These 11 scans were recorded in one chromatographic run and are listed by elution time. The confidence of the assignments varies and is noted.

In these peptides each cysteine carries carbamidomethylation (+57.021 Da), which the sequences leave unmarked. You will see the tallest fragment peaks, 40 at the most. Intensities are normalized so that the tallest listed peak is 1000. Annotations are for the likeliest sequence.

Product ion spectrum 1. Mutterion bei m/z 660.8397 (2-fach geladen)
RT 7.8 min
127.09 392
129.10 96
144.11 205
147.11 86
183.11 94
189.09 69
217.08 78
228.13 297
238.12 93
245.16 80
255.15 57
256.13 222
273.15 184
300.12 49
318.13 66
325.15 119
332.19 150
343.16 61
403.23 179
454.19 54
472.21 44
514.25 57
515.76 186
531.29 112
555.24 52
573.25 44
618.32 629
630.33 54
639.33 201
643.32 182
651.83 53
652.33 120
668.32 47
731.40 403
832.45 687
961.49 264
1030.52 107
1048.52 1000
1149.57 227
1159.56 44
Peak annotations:
| m/z | ion |
|---|---|
| 147.11 | y1 +K |
| 332.19 | y3 +GQ |
| 403.23 | y4 +A |
| 531.29 | y5 +Q |
| 618.32 | y6 +S |
| 731.40 | y7 +L |
| 832.45 | y8 +T |
| 961.49 | y9 +E |
| 1048.52 | y10 +S |
| 1149.57 | y11 +T |
| 273.15 | b2 +K[Carbamyl]T |
| 129.10 | y1-H2O |
| 514.25 | y5-NH3 |
| 1030.52 | y10-H2O |
| 515.76 | y10-H2O++ |
| 255.15 | b2-H2O |
| 256.13 | b2-NH3 |
| 343.16 | b3-NH3 |
| 472.21 | b4-NH3 |
| 573.25 | b5-NH3 |
| 144.11 | a1 |
| 245.16 | a2 |
| 651.83 | prec-H2O++ |
| 652.33 | prec-NH3++ |
| 189.09 | TS internal |
| 217.08 | SE internal |
| 300.12 | TSE-H2O internal |
| 318.13 | TSE internal |
ID: K[Carbamyl]TSETLSQAGQK (confidence 90%)
Modified residues: carbamylation on K1
Theoretical neutral mass: 1319.6681 Da
Protein match: Tumor protein D52 (TPD52, P55327)
Residues: 138-149
Neutral mass: 1319.665 Da
Order taken from the database: G10-Q11

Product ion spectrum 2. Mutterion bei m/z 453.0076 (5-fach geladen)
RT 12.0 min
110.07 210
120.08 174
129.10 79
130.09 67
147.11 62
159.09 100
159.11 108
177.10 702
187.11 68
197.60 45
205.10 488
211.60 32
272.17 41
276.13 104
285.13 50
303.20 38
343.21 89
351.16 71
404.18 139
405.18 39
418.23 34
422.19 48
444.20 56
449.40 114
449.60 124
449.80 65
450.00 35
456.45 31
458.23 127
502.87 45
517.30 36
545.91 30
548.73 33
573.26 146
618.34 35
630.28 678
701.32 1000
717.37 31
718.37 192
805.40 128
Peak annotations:
| m/z | ion |
|---|---|
| 147.11 | y1 +K |
| 303.20 | y3 +GV |
| 517.30 | y5 +VD |
| 618.34 | y6 +T |
| 285.13 | b2 +HF |
| 422.19 | b3 +H |
| 211.60 | b3++ |
| 548.73 | b9++ |
| 502.87 | b13+++ |
| 129.10 | y1-H2O |
| 130.09 | y1-NH3 |
| 404.18 | b3-H2O |
| 449.40 | prec-H2O^5 |
| 449.60 | prec-NH3^5 |
| 110.07 | Imm-H |
| 120.08 | Imm-F |
| 159.09 | Imm-W |
| 449.80 | prec-NH3^5 iso1 |
| 450.00 | prec-NH3^5 iso2 |
ID: HFHWGSTNEHGSEHTVDGVK (confidence 90%)
Modified residues: none
Theoretical neutral mass: 2260.0046 Da
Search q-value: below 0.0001
Protein match: Carbonic anhydrase 1 (CA1, P00915)
Residues: 95-114
Neutral mass: 2260.002 Da
Order taken from the database: H1-F2, W4-E9, H10-E13, V16-D17, G18-V19

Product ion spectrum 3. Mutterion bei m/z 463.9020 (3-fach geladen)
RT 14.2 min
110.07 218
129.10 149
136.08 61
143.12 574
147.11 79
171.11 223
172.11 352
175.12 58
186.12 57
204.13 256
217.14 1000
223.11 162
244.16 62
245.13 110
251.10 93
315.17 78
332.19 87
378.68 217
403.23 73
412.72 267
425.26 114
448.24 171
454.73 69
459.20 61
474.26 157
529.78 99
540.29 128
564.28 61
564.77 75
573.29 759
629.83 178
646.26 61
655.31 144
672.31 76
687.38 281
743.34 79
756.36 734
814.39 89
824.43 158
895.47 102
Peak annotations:
| m/z | ion |
|---|---|
| 147.11 | y1 +K |
| 204.13 | y2 +G |
| 332.19 | y3 +Q |
| 403.23 | y4 +A |
| 474.26 | y5 +A |
| 687.38 | y7 +NV |
| 824.43 | y8 +H |
| 412.72 | y8++ |
| 895.47 | y9 +A |
| 448.24 | y9++ |
| 529.78 | y10++ +Y |
| 573.29 | y11++ +S |
| 629.83 | y12++ +I |
| 245.13 | b2 +MI |
| 129.10 | y1-H2O |
| 186.12 | y2-H2O |
| 315.17 | y3-NH3 |
| 564.28 | y11-H2O++ |
| 564.77 | y11-NH3++ |
| 217.14 | a2 |
| 143.12 | VA-CO internal |
| 171.11 | VA internal |
| 223.11 | SY-CO internal |
| 251.10 | SY internal |
| 459.20 | SYAH internal |
| 110.07 | Imm-H |
| 136.08 | Imm-Y |
ID: MISYAHNVAAQGK (confidence 99%)
Modified residues: none
Theoretical neutral mass: 1388.6871 Da
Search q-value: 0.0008
Protein match: Rab GDP dissociation inhibitor alpha (GDI1, P31150)
Residues: 336-348
Neutral mass: 1388.684 Da
Order taken from the database: N7-V8

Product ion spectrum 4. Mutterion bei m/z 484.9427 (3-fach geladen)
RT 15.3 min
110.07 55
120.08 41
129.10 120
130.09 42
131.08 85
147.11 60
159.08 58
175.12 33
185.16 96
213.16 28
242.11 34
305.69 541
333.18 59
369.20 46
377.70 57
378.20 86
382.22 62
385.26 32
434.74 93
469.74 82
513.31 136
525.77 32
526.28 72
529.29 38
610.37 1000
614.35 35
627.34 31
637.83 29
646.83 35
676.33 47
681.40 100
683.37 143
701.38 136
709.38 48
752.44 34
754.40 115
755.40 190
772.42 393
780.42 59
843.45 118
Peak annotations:
| m/z | ion |
|---|---|
| 385.26 | y3 +RPI |
| 513.31 | y4 +Q |
| 610.37 | y5 +P |
| 305.69 | y5++ |
| 681.40 | y6 +A |
| 752.44 | y7 +A |
| 614.35 | b6 |
| 701.38 | b7 +S |
| 772.42 | b8 +A |
| 843.45 | b9 +A |
| 683.37 | b7-H2O |
| 754.40 | b8-H2O |
| 755.40 | b8-NH3 |
| 377.70 | b8-H2O++ |
| 378.20 | b8-NH3++ |
| 526.28 | b11-NH3++ |
| 131.08 | SA-CO internal |
| 159.08 | SA internal |
| 382.22 | PQR internal |
ID: KPLTSSSAAPQRPI (confidence 90%)
Modified residues: none
Theoretical neutral mass: 1451.8096 Da
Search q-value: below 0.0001
Protein match: Microtubule-associated protein RP/EB family member 1 (MAPRE1, Q15691)
Residues: 151-164
Neutral mass: 1451.806 Da
Order taken from the database: K1-S6, R12-I14

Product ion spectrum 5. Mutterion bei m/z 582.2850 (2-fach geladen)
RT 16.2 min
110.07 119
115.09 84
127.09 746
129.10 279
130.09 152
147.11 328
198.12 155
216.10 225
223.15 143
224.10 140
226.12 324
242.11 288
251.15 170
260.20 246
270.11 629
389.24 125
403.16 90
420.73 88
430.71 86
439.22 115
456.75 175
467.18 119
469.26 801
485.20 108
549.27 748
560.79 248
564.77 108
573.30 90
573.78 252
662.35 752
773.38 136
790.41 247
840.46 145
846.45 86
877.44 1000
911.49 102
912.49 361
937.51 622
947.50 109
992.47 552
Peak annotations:
| m/z | ion |
|---|---|
| 147.11 | y1 +K |
| 260.20 | y2 +L |
| 389.24 | y3 +E |
| 549.27 | y4 +C |
| 662.35 | y5 +I |
| 790.41 | y6 +Q |
| 877.44 | y7 +S |
| 439.22 | y7++ |
| 992.47 | y8 +D |
| 129.10 | y1-H2O |
| 130.09 | y1-NH3 |
| 773.38 | y6-NH3 |
| 430.71 | y7-NH3++ |
| 270.11 | b2-NH3 |
| 485.20 | b4-NH3 |
| 573.78 | prec-NH3++ |
| 216.10 | SQ internal |
| 403.16 | ICE internal |
ID: K[Carbamyl]DSQICELK (confidence 85%); [Carbamyl]-KDSQICELK (confidence 5%)
The peaks do not settle the modification site.
Modified residues: carbamylation on K1
Theoretical neutral mass: 1162.5652 Da
Protein match: Mesencephalic astrocyte-derived neurotrophic factor (MANF, P55145)
Residues: 112-120
Neutral mass: 1162.555 Da
Order taken from the database: none

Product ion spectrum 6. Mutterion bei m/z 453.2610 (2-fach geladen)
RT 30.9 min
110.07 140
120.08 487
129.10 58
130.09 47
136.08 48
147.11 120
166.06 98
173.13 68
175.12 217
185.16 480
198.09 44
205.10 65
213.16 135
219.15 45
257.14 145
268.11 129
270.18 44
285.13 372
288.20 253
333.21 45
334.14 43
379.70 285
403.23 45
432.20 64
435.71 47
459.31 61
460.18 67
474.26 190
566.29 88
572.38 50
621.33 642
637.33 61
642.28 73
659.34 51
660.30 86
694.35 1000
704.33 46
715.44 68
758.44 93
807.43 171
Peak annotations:
| m/z | ion |
|---|---|
| 175.12 | y1 +R |
| 459.31 | y3 +LK[Carbamyl] |
| 572.38 | y4 +I |
| 758.44 | y6 +GE |
| 205.10 | b2 +FG |
| 334.14 | b3 +E |
| 120.08 | Imm-F |
ID: FGEILK[Carbamyl]R (confidence 75%)
Neutral mass: 904.507 Da

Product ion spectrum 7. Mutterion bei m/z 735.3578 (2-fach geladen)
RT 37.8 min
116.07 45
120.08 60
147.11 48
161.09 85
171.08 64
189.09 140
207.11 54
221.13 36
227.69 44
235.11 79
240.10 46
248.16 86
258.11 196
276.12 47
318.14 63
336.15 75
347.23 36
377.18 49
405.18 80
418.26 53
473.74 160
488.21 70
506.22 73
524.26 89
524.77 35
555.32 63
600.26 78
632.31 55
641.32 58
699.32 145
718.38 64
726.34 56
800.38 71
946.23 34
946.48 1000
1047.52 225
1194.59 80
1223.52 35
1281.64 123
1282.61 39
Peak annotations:
| m/z | ion |
|---|---|
| 147.11 | y1 +K |
| 248.16 | y2 +T |
| 347.23 | y3 +V |
| 418.26 | y4 +A |
| 555.32 | y5 +H |
| 718.38 | y6 +Y |
| 946.48 | y8 +PM |
| 473.74 | y8++ |
| 1047.52 | y9 +T |
| 524.26 | y9++ |
| 1194.59 | y10 +F |
| 1281.64 | y11 +S |
| 641.32 | y11++ |
| 189.09 | b2 +ST |
| 276.12 | b3 +S |
| 632.31 | y11-H2O++ |
| 171.08 | b2-H2O |
| 258.11 | b3-H2O |
| 405.18 | b4-H2O |
| 506.22 | b5-H2O |
| 161.09 | a2 |
| 726.34 | prec-H2O++ |
| 207.11 | SF-CO internal |
| 235.11 | SF internal |
| 318.14 | TSF-H2O internal |
| 336.15 | TSF internal |
| 600.26 | PMYHA internal |
| 699.32 | PMYHAV internal |
| 120.08 | Imm-F |
ID: STSFTPMYHAVTK (confidence 99%)
Modified residues: none
Theoretical neutral mass: 1468.7021 Da
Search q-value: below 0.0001
Protein match: Glutathione reductase, mitochondrial (GSR, P00390)
Residues: 444-456
Neutral mass: 1468.701 Da
Order taken from the database: S1-T2, P6-M7

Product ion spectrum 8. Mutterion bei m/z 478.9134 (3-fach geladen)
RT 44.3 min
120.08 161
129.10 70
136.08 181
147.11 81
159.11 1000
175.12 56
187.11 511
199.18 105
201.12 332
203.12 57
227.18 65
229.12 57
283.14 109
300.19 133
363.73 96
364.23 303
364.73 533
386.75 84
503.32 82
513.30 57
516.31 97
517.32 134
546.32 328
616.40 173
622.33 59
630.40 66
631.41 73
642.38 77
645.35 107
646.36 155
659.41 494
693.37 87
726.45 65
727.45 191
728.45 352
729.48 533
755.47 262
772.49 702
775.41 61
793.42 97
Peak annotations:
| m/z | ion |
|---|---|
| 175.12 | y1 +R |
| 622.33 | y4 +EFK[Carbamyl] |
| 693.37 | y5 +A |
| 203.12 | a2 |
| 120.08 | Imm-F |
ID: MVNHFIAEFK[Carbamyl]R (confidence 40%)
Neutral mass: 1433.718 Da

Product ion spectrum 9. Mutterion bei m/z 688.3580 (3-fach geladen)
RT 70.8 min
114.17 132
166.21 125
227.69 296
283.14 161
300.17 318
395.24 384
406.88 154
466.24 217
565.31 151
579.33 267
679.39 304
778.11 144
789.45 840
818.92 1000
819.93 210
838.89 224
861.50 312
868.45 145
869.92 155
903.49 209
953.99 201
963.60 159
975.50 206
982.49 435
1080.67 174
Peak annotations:
| m/z | ion |
|---|---|
| 466.24 | y3 +YQR |
| 579.33 | y4 +I |
| 789.45 | y6 +PL |
| 395.24 | y6++ |
| 903.49 | y7 +N |
| 818.92 | y15++ |
| 868.45 | y16++ +V |
| 953.99 | y19++ +GGG |
| 982.49 | y20++ +G |
| 975.50 | b12 |
ID: VGGGGVGGGLLENANPLIYQR with a sodium ion in place of a proton (+21.982 Da); the site is not settled (confidence 40%)
Neutral mass: 2062.052 Da

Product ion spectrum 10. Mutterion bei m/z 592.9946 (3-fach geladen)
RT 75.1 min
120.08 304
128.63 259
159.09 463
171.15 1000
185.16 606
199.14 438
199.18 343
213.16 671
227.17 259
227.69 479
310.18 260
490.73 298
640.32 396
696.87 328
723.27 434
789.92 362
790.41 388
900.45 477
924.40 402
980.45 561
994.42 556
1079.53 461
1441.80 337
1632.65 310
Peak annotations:
| m/z | ion |
|---|---|
| 980.45 | y8 |
| 490.73 | y8++ |
| 1079.53 | y9 +V |
| 640.32 | y11++ +TV |
| 696.87 | y12++ +L |
| 789.92 | y14++ +SV |
| 199.14 | b2 +VV |
| 171.15 | a2 |
| 185.16 | VL-CO internal |
| 213.16 | VL internal |
| 159.09 | Imm-W |
ID: VVSVLTVVHQDWLN[Ammonia-loss]GK (confidence 20%); VVSVLTVVHQ[Ammonia-loss]DWLNGK (confidence 15%)
The peaks do not settle the modification site.
Neutral mass: 1775.962 Da

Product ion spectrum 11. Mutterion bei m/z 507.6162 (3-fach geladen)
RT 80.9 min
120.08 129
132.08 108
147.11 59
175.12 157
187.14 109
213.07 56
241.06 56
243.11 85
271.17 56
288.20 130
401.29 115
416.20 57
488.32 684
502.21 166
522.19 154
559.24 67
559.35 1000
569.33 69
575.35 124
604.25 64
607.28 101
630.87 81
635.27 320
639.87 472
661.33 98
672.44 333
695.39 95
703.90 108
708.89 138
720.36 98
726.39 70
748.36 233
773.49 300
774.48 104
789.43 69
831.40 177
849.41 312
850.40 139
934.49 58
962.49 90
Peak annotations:
| m/z | ion |
|---|---|
| 175.12 | y1 +R |
| 288.20 | y2 +L |
| 401.29 | y3 +I |
| 488.32 | y4 +S |
| 559.35 | y5 +A |
| 672.44 | y6 +L |
| 773.49 | y7 +T |
| 639.87 | y11++ |
| 703.90 | y12++ +Q |
| 243.11 | b2 +NQ |
| 522.19 | b4 +E[Cation:Na]Q |
| 635.27 | b5 +L |
| 748.36 | b6 +L |
| 849.41 | b7 +T |
| 962.49 | b8 +L |
| 271.17 | y2-NH3 |
| 630.87 | y11-H2O++ |
| 695.39 | y12-NH3++ |
| 831.40 | b7-H2O |
| 607.28 | a5 |
| 720.36 | a6 |
| 934.49 | a8 |
ID: NQEQLLTLASILR and a sodium ion in place of a proton (+21.982 Da), position not fixed by the fragments (confidence 90%)
Protein match: Heme-binding protein 2 (HEBP2, Q9Y5Z4)
Residues: 151-163
Neutral mass: 1519.827 Da

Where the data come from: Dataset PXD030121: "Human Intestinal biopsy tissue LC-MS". Organism(s): Homo sapiens. Proteomic analysis of colon biopsy tissue from ulcerative colitis patients, comparing responders and non-responders to infliximab, and severe versus mild disease without infliximab history. The aim is to identify candidate drug targets and predictors of non-response to infliximab. Proteins were digested with trypsin. The fragmentation method was HCD, and the measurements were made on Orbitrap Exploris 480.